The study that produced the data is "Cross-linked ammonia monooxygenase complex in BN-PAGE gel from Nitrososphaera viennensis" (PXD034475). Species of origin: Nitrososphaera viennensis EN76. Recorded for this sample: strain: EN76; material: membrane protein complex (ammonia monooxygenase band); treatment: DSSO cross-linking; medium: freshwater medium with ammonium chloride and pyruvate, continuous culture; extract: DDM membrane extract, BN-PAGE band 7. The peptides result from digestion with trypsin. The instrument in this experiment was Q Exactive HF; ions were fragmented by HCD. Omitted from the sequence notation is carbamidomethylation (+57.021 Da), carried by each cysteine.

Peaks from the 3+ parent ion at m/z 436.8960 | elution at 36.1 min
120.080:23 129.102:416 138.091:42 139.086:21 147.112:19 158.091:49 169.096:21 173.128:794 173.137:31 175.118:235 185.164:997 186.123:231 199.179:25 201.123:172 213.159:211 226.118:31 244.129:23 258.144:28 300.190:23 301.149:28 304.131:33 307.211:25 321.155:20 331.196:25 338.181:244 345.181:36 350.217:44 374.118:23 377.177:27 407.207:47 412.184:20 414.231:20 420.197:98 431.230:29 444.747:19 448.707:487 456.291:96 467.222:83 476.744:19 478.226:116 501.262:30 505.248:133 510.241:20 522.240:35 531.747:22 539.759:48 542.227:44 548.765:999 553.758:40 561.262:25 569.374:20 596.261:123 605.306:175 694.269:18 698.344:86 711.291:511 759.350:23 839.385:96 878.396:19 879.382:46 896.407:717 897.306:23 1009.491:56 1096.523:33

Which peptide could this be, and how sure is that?
VISLGKDEEYR
Posterior probability: 99%

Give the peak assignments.
y1-NH3+: 158.091
IS-CO internal: 173.128
y1+: 175.118
a2+: 185.164
GK internal: 186.123
IS internal: 201.123
b2+: 213.159
KD internal: 244.129
SLG internal: 258.144
b3+: 300.190
GKD internal: 301.149
y2-NH3+: 321.155
y2+: 338.181
DEE internal: 374.118
LGKD internal: 414.231
y6++: 420.197
y7++: 448.707
y3+: 467.222
y8++: 505.248
y9-H2O++: 539.759
y9++: 548.765
y4+: 596.261
y10++: 605.306
y5-NH3+: 694.269
y5+: 711.291
y6+: 839.385
y7-H2O+: 878.396
y7-NH3+: 879.382
y7+: 896.407
y8+: 1009.491
y9+: 1096.523

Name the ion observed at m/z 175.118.
Assignment for m/z 175.118: y1+, i.e. the last residue (R), charge 1+.